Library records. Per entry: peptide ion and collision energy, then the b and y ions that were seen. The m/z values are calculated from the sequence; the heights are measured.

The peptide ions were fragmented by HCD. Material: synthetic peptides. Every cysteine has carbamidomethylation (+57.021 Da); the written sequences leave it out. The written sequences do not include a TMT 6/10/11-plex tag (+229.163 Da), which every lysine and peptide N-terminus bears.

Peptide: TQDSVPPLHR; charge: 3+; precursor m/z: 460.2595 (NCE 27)
175.1190 (4) y1; 261.6610 (8) y4++; 310.1874 (100) y5++; 312.1779 (1) y2; 331.2179 (1) b1; 425.2619 (2) y3; 459.2765 (4) b2; 522.3147 (27) y4
574.3034 (14) b3; 619.3674 (76) y5; 661.3354 (41) b4; 760.4039 (31) b5

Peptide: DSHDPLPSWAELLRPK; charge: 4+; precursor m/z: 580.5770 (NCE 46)
248.1761 (27) y4+++; 285.1477 (37) b3++; 342.6612 (100) b4++; 345.1971 (25) b1; 371.7605 (1) y4++; 376.2757 (21) y1; 391.1875 (10) b5++; 428.3025 (7) y5++
432.2292 (36) b2; 473.3285 (42) y2; 492.8238 (2) y6++; 528.3423 (8) y7++; 569.2881 (14) b3; 621.3820 (11) y8++; 629.4296 (2) y3; 664.8980 (19) y9++
684.3151 (66) b4; 713.4244 (26) y10++; 742.5137 (4) y4; 769.9664 (1) y11++; 781.3678 (3) b5; 855.5977 (5) y5; 894.4518 (1) b6; 984.6403 (5) y6
1055.6775 (7) y7; 1241.7567 (4) y8; 1328.7888 (5) y9; 1425.8416 (2) y10

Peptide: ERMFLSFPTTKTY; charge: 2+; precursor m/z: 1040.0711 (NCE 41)
182.0812 (8) y1; 359.2128 (85) b1; 497.2731 (12) b6++; 515.3139 (83) b2; 570.8073 (10) b7++; 640.3867 (60) y3; 646.3544 (20) b3; 741.4344 (43) y4
793.4228 (22) b4; 842.4821 (10) y5; 860.9683 (12) y12++; 899.0103 (20) b11++; 906.5069 (18) b5; 939.5349 (100) y6; 949.5341 (18) b12++; 993.5389 (25) b6
1086.6033 (15) y7; 1140.6073 (22) b7; 1173.6353 (18) y8; 1338.7078 (7) b9

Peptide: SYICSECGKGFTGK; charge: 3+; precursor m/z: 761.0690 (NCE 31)
317.2022 (65) b1; 376.2757 (73) y1; 433.2972 (54) y2; 480.2656 (76) b2; 534.3448 (46) y3; 548.3500 (18) y6++; 576.8607 (30) y7++; 593.3496 (68) b3
656.8760 (93) y8++; 681.4133 (21) y4; 721.3973 (46) y9++; 738.4348 (97) y5; 753.3802 (83) b4; 764.9133 (43) y10++; 772.3861 (68) b9++; 800.8969 (25) b10++
844.9286 (100) y11++; 874.4310 (47) b11++; 901.4707 (44) y12++; 969.4549 (45) b6; 983.0024 (54) y13++; 1152.7141 (19) y7

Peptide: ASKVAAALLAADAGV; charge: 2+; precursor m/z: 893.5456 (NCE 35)
118.0863 (1) y1; 175.1077 (4) y2; 246.1448 (2) y3; 301.2073 (2) b1; 361.1718 (1) y4; 529.3422 (73) b7++; 585.8842 (100) b8++; 642.4262 (61) b9++
677.9448 (39) b10++; 713.4633 (9) b11++; 745.4973 (2) b3; 770.9768 (43) b12++; 806.4954 (4) b13++; 835.0061 (2) b14++; 844.5657 (2) b4; 915.6028 (3) b5
986.6399 (4) b6; 1057.6770 (5) b7; 1170.7611 (5) b8; 1283.8451 (3) b9; 1354.8822 (2) b10

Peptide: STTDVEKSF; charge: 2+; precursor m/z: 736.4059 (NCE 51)
166.0863 (1) y1; 317.2022 (27) b1; 418.2499 (12) b2; 519.2976 (6) b3; 610.3762 (6) y3; 634.3245 (100) b4; 733.3929 (8) b5; 739.4188 (3) y4
838.4872 (2) y5; 862.4355 (5) b6

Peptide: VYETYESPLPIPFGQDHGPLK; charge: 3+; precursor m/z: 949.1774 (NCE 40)
329.2386 (38) b1; 376.2757 (100) y1; 390.7501 (9) y5++; 448.2636 (4) y6++; 489.3598 (10) y2; 492.3019 (21) b2; 540.8036 (9) y8++; 586.4125 (56) y3
614.3378 (8) y9++; 621.3445 (46) b3; 643.4340 (94) y4; 662.8642 (17) y10++; 722.3922 (76) b4; 780.4929 (42) y5; 885.4556 (43) b5; 895.5199 (11) y6
1014.4982 (55) b6; 1080.6000 (5) y8; 1101.5302 (53) b7; 1198.5829 (6) b8; 1227.6683 (9) y9; 1311.6670 (19) b9; 1324.7211 (21) y10

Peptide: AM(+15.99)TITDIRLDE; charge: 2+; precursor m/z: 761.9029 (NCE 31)
148.0604 (1) y1; 263.0874 (2) y2; 301.2073 (9) b1; 376.1714 (2) y3; 448.2427 (2) b2; 532.2725 (2) y4; 549.2904 (2) b3; 574.3207 (5) b8++
630.8628 (1) b9++; 645.3566 (100) y5; 662.3745 (4) b4; 688.3763 (16) b10++; 760.3835 (1) y6; 763.4221 (3) b5; 861.4312 (1) y7; 878.4491 (29) b6
974.5153 (3) y8; 1075.5630 (1) y9

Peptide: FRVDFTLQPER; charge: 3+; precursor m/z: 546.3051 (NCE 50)
175.1190 (100) y1; 201.1108 (1) y3++; 267.1735 (40) b2++; 304.1616 (7) y2; 316.7077 (3) b3++; 374.2212 (98) b4++; 377.2386 (23) b1; 401.2143 (34) y3
447.7554 (9) b5++; 498.2792 (13) b6++; 529.2729 (6) y4; 533.3397 (4) b2; 554.8213 (2) b7++; 632.4081 (3) b3; 642.3569 (10) y5; 743.4046 (6) y6
747.4351 (14) b4; 890.4730 (9) y7; 894.5035 (3) b5; 995.5512 (3) b6; 1005.5000 (3) y8; 1104.5684 (2) y9

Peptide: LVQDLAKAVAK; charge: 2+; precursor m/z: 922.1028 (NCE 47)
343.2543 (100) b1; 376.2757 (28) y1; 442.3227 (39) b2; 447.3128 (23) y2; 546.3813 (8) y3; 570.3813 (15) b3; 613.8973 (4) b7++; 617.4184 (13) y4
685.4082 (84) b4; 798.4922 (20) b5; 869.5294 (16) b6; 974.6763 (4) y5; 1045.7134 (2) y6; 1158.7975 (3) y7; 1226.7872 (9) b7; 1297.8243 (3) b8

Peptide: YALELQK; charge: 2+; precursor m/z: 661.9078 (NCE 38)
376.2757 (71) y1; 393.2336 (84) b1; 464.2707 (88) b2; 504.3343 (52) y2; 577.3547 (56) b3; 617.4184 (56) y3; 706.3973 (100) b4; 746.4610 (36) y4
819.4814 (36) b5; 859.5450 (27) y5; 930.5822 (35) y6; 947.5400 (17) b6